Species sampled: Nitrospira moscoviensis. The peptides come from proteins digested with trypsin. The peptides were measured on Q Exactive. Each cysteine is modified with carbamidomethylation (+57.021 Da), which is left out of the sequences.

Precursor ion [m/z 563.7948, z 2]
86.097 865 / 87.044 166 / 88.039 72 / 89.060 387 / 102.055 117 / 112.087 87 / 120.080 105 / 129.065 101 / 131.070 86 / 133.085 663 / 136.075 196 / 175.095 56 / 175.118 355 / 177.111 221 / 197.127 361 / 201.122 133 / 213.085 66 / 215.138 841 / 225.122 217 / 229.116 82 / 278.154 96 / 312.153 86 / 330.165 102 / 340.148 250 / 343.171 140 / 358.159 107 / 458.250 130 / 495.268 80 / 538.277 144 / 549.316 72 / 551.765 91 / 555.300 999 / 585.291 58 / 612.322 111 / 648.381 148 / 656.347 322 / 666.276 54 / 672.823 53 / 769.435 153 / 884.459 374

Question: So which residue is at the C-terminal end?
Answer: R = arginine.

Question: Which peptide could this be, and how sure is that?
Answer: EIDLTPPWR
Match confidence: 99%
Other possibilities: none

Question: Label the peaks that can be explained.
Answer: y1 +R = 175.12, y3 +PW = 458.25, y4 +P = 555.30, y4++ = 278.15, y5 +T = 656.35, y6 +L = 769.44, y7 +D = 884.46, b3 +EID = 358.16, y4-NH3 = 538.28, b2-H2O = 225.12, b3-H2O = 340.15, a1 = 102.06, a2 = 215.14, a3 = 330.17, internal ID-CO = 201.12, internal ID = 229.12, imm(L/I) = 86.10, imm(D) = 88.04, imm(R-NH3) = 112.09

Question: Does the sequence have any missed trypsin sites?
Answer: Missed sites: 0.